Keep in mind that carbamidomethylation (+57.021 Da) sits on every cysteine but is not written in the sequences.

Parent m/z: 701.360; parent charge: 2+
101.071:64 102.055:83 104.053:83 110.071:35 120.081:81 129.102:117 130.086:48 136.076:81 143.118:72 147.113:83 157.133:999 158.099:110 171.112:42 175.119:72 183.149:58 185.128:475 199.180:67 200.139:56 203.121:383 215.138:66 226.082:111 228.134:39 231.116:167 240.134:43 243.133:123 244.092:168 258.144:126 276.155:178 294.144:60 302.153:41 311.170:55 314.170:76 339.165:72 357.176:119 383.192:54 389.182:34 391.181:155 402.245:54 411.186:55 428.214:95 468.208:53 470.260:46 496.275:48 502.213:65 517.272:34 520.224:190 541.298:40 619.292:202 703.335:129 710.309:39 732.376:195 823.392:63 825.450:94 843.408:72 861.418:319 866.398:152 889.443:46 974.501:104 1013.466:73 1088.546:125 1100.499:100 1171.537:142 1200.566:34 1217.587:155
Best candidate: AIENIELVEDEK
Est. probability: 99%
Chemical formula: C60H100N14O24 | Intensity explained: 65% | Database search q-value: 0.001 | Protein: Pyruvate flavodoxin/ferredoxin oxidoreductase domain protein (Cthe_2392, A3DI15) | Species: Acetivibrio thermocellus | Neutral mass: 1400.705 Da
Peak assignments: 102.055 immonium E; 129.102 y1-H2O+; 130.086 y1-NH3+; 147.113 y1+; 157.133 a2+; 185.128 b2+; 200.139 internal-NI-CO; 215.138 internal-IE-CO; 226.082 internal-EN-H2O; 228.134 internal-NI; 243.133 internal-IE; 244.092 internal-EN; 258.144 y2-H2O+; 276.155 y2+; 314.170 b3+; 339.165 internal-IEN-H2O; 357.176 internal-IEN; 391.181 y3+; 411.186 b4-NH3+; 428.214 b4+; 470.260 internal-IENI; 502.213 y4-H2O+; 520.224 y4+; 541.298 b5+; 619.292 y5+; 732.376 y6+; 843.408 y7-H2O+; 861.418 y7+; 974.501 y8+; 1088.546 y9+; 1200.566 y10-NH3+; 1217.587 y10+

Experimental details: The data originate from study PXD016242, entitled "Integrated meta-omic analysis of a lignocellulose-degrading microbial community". The sample: organism: SEM1b microbial consortium (Ruminiclostridium thermocellum, Coprothermobacter proteolyticus, Methanothermobacter thermautotrophicus and others); material: cells from culture; medium: spruce cellulose medium; time: 18 h. Protease used: trypsin. Measured on Q Exactive (HCD).